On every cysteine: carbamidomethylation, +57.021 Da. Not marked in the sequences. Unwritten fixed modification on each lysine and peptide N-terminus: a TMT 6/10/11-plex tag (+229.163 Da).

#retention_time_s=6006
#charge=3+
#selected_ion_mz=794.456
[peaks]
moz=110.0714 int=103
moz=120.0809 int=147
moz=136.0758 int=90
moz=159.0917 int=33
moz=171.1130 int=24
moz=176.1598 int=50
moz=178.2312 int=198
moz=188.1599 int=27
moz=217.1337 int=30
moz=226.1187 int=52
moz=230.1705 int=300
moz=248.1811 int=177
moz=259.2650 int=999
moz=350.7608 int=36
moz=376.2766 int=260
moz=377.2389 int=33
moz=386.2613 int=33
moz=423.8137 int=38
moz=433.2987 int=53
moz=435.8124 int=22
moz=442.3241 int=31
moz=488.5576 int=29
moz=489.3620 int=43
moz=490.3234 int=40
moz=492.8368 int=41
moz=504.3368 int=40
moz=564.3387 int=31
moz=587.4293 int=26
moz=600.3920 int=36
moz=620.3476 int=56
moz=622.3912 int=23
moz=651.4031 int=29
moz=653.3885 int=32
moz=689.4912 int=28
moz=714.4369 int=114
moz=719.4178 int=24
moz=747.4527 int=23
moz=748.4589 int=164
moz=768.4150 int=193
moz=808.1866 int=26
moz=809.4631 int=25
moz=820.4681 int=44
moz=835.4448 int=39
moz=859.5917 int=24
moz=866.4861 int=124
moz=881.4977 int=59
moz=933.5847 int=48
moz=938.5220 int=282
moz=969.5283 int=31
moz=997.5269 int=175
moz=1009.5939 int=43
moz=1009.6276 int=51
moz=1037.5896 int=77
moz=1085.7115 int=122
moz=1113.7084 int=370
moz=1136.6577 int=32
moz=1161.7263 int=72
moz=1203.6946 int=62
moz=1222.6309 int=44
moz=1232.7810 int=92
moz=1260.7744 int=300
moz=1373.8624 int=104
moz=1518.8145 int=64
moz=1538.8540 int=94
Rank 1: TITYTGMPAGILLTVEDK, probable
Mods: only the fixed ones
Intensity explained: 19%
Protein match: UPF0173 metal-dependent hydrolase YtkL (ytkL, Q795U4)
Protein positions: 119-136
Species: Bacillus subtilis
Measured neutral mass: 2380.346 Da
Order taken from the database: T1-I2, T3-T5, P8-G10, E16-D17
Ions assigned:
ion	m/z
imm Y	136.08
tag ion	230.17
y1	376.28
y3	620.35
y4	719.42
b5	809.46
y5	820.47
b6	866.49
y16 2+	969.53
b7	997.53
b10	1222.63

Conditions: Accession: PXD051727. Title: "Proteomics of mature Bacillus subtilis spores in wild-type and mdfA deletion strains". organism=Bacillus subtilis PY79. The protease here was trypsin. Measurements were performed with Orbitrap Fusion as the instrument.